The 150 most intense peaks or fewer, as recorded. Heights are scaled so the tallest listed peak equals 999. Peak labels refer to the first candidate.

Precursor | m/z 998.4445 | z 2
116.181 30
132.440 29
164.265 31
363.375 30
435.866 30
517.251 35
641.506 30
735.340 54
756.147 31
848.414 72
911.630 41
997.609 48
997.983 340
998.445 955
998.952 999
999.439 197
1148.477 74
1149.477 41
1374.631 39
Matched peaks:
- 1148.477: y9
- 1374.631: y11
- 735.340: b6
- 848.414: b7
- 998.445: prec^2
- 998.952: prec^2 iso1
- 1149.477: y9 iso1
First choice: SNEYQLIDC(mmts)AQYFLDK [60%]

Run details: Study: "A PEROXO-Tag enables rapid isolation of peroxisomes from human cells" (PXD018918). Organism of origin: Homo sapiens. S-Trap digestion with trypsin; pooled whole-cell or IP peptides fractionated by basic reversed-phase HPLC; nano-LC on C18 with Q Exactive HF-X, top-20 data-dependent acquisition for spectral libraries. Digestion: trypsin. Acquired on Q Exactive HF-X.